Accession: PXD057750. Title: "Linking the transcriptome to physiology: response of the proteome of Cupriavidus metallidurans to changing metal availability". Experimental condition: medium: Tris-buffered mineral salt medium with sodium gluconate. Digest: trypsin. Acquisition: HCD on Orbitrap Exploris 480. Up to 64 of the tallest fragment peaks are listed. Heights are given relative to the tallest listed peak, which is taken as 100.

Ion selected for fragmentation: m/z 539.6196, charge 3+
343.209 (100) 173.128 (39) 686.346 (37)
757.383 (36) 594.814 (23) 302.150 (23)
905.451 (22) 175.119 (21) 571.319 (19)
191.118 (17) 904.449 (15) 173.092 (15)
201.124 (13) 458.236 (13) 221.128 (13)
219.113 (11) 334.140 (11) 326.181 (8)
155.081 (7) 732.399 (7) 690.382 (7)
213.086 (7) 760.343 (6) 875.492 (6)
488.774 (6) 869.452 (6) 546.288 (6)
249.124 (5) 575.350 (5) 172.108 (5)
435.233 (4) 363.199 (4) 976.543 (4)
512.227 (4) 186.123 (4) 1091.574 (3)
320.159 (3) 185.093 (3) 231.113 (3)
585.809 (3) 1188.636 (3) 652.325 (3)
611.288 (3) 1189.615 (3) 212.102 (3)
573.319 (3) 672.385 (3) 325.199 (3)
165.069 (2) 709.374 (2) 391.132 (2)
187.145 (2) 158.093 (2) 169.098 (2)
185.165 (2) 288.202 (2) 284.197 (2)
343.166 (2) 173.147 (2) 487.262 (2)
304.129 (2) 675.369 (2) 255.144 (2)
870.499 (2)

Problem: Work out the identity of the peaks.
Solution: 175.119 y1 +R, 363.199 y3 +ST, 575.350 y5 +LV, 690.382 y6 +D, 875.492 y8 +GK, 976.543 y9 +T, 488.774 y9 2+, 1091.574 y10 +N[Deamidated], 546.288 y10 2+, 594.814 y11 2+ +P, 652.325 y12 2+ +D, 201.124 b2 +TV, 158.093 y1-NH3, 585.809 y11-H2O 2+, 173.128 a2

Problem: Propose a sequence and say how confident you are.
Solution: TVIDPN[Deamidated]TGKDLVSTR
Estimated confidence: 99%